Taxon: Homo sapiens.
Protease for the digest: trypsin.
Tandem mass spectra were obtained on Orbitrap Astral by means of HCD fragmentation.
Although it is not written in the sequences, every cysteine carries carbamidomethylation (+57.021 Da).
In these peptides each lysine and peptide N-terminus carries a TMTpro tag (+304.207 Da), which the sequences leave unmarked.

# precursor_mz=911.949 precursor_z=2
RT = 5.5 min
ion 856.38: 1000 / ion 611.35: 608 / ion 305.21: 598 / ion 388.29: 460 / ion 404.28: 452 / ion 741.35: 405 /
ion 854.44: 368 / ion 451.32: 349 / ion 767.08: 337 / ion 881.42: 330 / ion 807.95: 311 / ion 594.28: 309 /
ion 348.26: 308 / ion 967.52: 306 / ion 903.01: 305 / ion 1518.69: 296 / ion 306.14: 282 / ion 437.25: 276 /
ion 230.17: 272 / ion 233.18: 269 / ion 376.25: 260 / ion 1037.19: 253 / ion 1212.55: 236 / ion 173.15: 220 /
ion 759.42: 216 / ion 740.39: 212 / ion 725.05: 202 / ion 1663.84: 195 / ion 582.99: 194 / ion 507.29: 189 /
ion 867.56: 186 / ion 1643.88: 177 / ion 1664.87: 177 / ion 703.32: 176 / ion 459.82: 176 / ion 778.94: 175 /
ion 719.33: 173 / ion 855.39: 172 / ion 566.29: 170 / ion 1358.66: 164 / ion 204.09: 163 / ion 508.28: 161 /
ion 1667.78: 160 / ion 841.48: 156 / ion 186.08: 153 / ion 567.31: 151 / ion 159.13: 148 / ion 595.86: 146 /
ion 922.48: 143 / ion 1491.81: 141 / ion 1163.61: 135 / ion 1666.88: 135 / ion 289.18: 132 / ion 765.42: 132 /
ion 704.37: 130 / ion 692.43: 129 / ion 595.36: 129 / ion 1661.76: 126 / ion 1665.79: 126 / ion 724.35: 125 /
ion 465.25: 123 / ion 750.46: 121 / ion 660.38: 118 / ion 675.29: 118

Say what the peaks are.
305.21 whole tag, 437.25 a1, 451.32 y1, 465.25 b1, 566.29 a2, 594.28 b2, 611.35 y2, 740.39 y3, 741.35 b3, 854.44 y4, 856.38 b4, 967.52 y5, 1212.55 b7, 1358.66 y8

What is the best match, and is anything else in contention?
CEFDINECK [99%]

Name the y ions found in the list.
y1, y2, y3, y4, y5 and y8.

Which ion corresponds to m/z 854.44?
What appears at m/z 854.44 is y4, namely the last 4 residues (NECK), charge 1+.

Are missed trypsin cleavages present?
Count: 0.